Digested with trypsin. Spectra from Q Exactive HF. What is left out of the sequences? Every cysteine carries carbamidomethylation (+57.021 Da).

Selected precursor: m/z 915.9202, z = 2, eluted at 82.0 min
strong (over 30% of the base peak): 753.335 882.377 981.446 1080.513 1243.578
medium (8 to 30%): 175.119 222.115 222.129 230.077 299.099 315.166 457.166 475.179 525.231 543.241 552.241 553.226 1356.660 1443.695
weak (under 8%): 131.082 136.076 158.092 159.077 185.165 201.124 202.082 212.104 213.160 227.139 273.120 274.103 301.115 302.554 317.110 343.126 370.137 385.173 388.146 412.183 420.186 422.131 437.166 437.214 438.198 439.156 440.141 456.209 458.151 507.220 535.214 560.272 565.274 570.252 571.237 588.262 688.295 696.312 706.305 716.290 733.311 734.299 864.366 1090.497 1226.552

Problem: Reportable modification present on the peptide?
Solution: No reportable modification.

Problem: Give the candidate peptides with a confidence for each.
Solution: SADNSLYVVEGMQFDR
Match confidence: 99%
Next best: -

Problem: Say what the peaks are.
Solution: 175.119 y1 | 437.214 y3 | 565.274 y4 | 696.312 y5 | 753.335 y6 | 882.377 y7 | 981.446 y8 | 1080.513 y9 | 1243.578 y10 | 1356.660 y11 | 1443.695 y12 | 159.077 b2 | 274.103 b3 | 388.146 b4 | 475.179 b5 | 588.262 b6 | 158.092 y1-NH3 | 273.120 y2-NH3 | 420.186 y3-NH3 | 864.366 y7-H2O | 1226.552 y10-NH3 | 370.137 b4-H2O | 457.166 b5-H2O | 458.151 b5-NH3 | 570.252 b6-H2O | 571.237 b6-NH3 | 733.311 b7-H2O | 734.299 b7-NH3 | 131.082 a2 | 201.124 SL internal | 202.082 NS internal | 230.077 DN internal | 299.099 DNS-H2O internal | 301.115 ADN internal | 315.166 NSL internal | 317.110 DNS internal | 136.076 Imm-Y

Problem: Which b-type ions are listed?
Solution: b2, b3, b4, b5 and b6.